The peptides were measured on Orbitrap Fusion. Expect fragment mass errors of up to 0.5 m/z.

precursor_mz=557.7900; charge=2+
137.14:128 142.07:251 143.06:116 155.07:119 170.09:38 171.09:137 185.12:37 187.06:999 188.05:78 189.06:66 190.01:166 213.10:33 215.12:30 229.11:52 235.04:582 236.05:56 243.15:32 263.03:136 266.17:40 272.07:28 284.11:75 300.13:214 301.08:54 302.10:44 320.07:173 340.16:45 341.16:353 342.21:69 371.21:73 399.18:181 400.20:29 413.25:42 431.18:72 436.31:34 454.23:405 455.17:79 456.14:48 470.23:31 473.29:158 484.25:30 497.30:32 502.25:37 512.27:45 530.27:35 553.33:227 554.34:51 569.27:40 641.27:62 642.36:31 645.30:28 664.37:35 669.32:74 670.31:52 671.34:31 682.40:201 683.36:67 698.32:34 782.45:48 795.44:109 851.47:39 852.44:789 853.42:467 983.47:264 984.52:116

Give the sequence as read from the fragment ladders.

The precursor has m/z 557.7900 and charge 2+, which gives a neutral mass of 1113.565 Da.

y-ion series, C-terminus onward, starting at 19.018 (water plus a proton):
y? 155.07: +136.05 = residues not identified by this step
y? 284.11: +129.04 = E
y? 341.16: +57.05 = G
y? 454.23: +113.07 = L/I
y? 553.33: +99.10 = V
y? 682.40: +129.07 = E
y? 795.44: +113.04 = L/I
y? 852.44: +57.00 = G
y? 983.47: +131.03 = M
Final y -> MH+: 131.10 = M

From the N-terminus, the b series, with one proton (1.007) as its origin:
b2 263.03: +262.02 = a gap consistent with D + F, or D + M(+15.99), or M + M, or V + Y
b3 320.07: +57.04 = G

From these steps alone: MMGLEVLGE<gap 136.05>. Read L as L or I.

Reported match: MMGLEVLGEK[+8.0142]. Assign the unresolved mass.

136.05: K[+8.0142], 136.109 by calculation
Whole peptide: calculated 1113.565 Da, measured 1113.565.

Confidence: confident
What each peak is: 137.14 [y1-H2O]; 155.07 [y1]; 235.04 [a2]; 263.03 [b2]; 266.17 [y2-H2O]; 284.11 [y2]; 320.07 [b3]; 341.16 [y3]; 436.31 [y4-H2O]; 454.23 [y4]; 455.17 [y4 isotope]; 553.33 [y5]; 554.34 [y5 isotope]; 664.37 [y6-H2O]; 682.40 [y6]; 683.36 [y6 isotope]; 795.44 [y7]; 852.44 [y8]; 853.42 [y8 isotope]; 983.47 [y9]; 984.52 [y9 isotope]